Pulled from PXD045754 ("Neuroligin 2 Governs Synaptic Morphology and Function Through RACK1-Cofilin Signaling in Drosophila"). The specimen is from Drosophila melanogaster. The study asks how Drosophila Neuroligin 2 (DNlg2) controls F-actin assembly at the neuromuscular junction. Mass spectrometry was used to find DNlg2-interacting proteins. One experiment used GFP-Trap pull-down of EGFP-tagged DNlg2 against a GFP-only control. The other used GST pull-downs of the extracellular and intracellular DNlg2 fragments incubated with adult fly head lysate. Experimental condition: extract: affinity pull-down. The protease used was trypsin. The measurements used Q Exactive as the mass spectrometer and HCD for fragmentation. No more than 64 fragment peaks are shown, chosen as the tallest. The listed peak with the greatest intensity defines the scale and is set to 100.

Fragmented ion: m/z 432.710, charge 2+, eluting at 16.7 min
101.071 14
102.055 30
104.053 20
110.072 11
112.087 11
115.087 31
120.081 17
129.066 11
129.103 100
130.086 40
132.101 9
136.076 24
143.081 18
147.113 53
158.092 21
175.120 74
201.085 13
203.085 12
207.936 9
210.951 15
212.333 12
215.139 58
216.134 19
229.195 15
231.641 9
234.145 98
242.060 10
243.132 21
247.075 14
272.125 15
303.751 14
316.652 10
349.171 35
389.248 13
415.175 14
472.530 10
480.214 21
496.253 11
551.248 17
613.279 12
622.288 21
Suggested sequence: IEAAMDSK (almost certain)
PTMs: none; Chemical formula: C35H61N9O14S; Bonds covered: 6 of 7; Source protein: Protein phosphatase PP2A regulatory subunit A (Pp2A-29B, M9NDI6); Taxon: Drosophila melanogaster; Observed mass: 863.405 Da; Order not shown by the fragments: I1-E2
Fragment ions: 102.06 imm(E), 104.05 imm(M), 115.09 int(AA-CO), 129.10 y1-H2O, 130.09 y1-NH3, 143.08 int(AA), 147.11 y1, 201.09 int(EA), 203.09 int(AM), 215.14 a2, 216.13 y2-H2O, 234.15 y2, 243.13 b2, 247.08 int(MD), 272.13 int(EAA), 349.17 y3, 480.21 y4, 551.25 y5, 622.29 y6